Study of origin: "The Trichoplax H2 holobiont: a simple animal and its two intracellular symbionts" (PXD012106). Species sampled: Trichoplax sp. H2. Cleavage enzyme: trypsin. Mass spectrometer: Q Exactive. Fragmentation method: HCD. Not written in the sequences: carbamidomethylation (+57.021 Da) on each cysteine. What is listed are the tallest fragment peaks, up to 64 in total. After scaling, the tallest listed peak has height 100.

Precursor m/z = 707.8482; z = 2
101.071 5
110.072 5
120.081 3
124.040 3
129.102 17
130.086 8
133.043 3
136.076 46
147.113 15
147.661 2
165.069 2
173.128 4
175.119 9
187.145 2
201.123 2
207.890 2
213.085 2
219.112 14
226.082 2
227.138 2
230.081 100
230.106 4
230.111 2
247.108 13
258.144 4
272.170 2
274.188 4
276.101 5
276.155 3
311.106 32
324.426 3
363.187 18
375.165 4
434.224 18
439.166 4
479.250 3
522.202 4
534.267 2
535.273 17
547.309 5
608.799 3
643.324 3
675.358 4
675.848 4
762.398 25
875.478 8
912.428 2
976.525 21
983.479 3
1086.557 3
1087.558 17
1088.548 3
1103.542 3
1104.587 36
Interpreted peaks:
147.113  y_1 +K
276.155  y_2 +E
363.187  y_3 +S
434.224  y_4 +A
547.309  y_5 +I
762.398  y_7 +SQ
875.478  y_8 +L
976.525  y_9 +T
1104.587  y_10 +Q
311.106  b_2 +YM[Oxidation]
439.166  b_3 +Q
129.102  y_1-H2O
130.086  y_1-NH3
258.144  y_2-H2O
1087.558  y_10-NH3
247.108  b_2-CH4SO
375.165  b_3-CH4SO
522.202  b_4-H2O
675.848  parent-CH4SO(2+)
173.128  internal-LS-CO
201.123  internal-LS
276.101  internal-M[Oxidation]Q
101.071  Imm-Q
136.076  Imm-Y
Peptide: YM[Oxidation]QTLSQIASEK
Confidence: 0.99
Formula: C60H99N15O22S; Precursor error: +0.6 ppm; Matched intensity: 60%; Bond coverage: 9 of 11; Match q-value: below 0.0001; Observed mass: 1413.682 Da; Stretches of unproven order: Y1-M2, S6-Q7